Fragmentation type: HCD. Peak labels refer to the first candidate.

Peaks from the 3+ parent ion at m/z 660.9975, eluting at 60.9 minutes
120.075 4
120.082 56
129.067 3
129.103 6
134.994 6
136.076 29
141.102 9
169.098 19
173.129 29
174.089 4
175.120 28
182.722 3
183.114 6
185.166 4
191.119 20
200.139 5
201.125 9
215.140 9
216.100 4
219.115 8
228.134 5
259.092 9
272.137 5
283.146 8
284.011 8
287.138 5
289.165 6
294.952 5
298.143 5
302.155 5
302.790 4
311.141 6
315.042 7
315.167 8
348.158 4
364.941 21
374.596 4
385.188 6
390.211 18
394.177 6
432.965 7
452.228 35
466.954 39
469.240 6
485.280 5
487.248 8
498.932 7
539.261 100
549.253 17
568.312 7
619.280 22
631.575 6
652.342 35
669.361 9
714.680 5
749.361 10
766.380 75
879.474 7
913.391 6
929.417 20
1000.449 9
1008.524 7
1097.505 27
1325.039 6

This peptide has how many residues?
Residues: 16.

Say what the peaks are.
- y(1), 175.120
- y(2), 289.165
- y(3), 452.228
- y(4), 539.261
- y(5), 652.342
- y(6), 766.380
- y(7), 879.474
- y(8), 1008.524
- b(2), 219.115
- y(2)-NH3, 272.137
- y(6)-NH3, 749.361
- b(3)-H2O, 302.155
- a(2), 191.119
- int(LS-CO), 173.129
- int(LS-H2O), 183.114
- int(LN-CO), 200.139
- int(LS), 201.125
- int(LN), 228.134
- int(EE), 259.092
- int(YF-CO), 283.146
- int(YF), 311.141
- int(NLS), 315.167
- F immonium, 120.082
- Y immonium, 136.076

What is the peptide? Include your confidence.
FATTYFLEELNLSYNR
How sure: very strong, 99%

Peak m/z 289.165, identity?
That's y(2) at m/z 289.165, in other words the last 2 residues (NR), charge 1+.

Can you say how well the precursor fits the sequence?
The m/z calculates to 660.9949, so the error is +3.9 ppm.

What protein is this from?
Podocan (PODN, Q7Z5L7), residues 400 to 415.

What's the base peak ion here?
The peak at m/z 539.261 is the ion y(4), which here means the last 4 residues (SYNR), charge 1+.